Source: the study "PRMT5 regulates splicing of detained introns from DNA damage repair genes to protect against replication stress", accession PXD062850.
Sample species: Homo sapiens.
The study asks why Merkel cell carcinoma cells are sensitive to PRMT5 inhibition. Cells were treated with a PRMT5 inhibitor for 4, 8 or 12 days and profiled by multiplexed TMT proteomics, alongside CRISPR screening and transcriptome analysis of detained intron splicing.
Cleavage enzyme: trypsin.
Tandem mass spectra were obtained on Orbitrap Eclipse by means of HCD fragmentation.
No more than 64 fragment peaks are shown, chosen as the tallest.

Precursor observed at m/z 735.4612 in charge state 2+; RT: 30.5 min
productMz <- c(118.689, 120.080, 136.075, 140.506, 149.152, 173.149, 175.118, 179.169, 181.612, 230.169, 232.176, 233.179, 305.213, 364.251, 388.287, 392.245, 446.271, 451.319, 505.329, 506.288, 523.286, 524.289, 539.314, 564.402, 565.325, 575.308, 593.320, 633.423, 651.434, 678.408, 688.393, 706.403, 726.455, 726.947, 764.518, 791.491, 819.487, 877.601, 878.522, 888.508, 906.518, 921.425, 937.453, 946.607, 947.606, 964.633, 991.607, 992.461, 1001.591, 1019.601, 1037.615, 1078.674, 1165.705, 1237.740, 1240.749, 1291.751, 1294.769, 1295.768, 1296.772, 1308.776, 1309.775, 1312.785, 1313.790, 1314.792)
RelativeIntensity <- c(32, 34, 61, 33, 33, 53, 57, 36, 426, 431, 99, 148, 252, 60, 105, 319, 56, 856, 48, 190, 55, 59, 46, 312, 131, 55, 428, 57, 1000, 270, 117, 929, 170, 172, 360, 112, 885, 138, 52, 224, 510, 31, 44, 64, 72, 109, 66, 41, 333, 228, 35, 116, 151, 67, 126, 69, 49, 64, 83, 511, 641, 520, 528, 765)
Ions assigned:
| m/z | ion |
|---|---|
| 651.43 | y3 |
| 706.40 | b4 |
| 819.49 | b5 |
| 451.32 | y1 |
| 906.52 | b6 |
| 593.32 | b3 |
| 764.52 | y4 |
| 1001.59 | b7-H2O |
| 392.25 | b1 |
| 564.40 | y2 |
| 678.41 | a4 |
| 305.21 | tag ion |
| 1019.60 | b7 |
| 888.51 | b6-H2O |
| 506.29 | b2 |
| 726.95 | precursor-NH3^2 |
| 726.46 | precursor-H2O^2 |
| 877.60 | y5 |
| 565.33 | a3 |
| 688.39 | b4-H2O |
| 1078.67 | y7 |
| 791.49 | a5 |
| 964.63 | y6 |
| 947.61 | y6-NH3 |
| 991.61 | a7 |
| 364.25 | a1 |
| 633.42 | y3-H2O |
| 575.31 | b3-H2O |
| 878.52 | a6 |
Proposed sequence: (+304.21)-SNSLISIK(+304.21) (almost certain)
Elemental formula: C53[13C]14H118N12[15N]4O19; Precursor error: -2.2 ppm; Explained intensity: 60%; Bond coverage: 7 of 7; From protein: U5 small nuclear ribonucleoprotein 200 kDa helicase (SNRNP200, O75643); Measured neutral mass: 1468.908 Da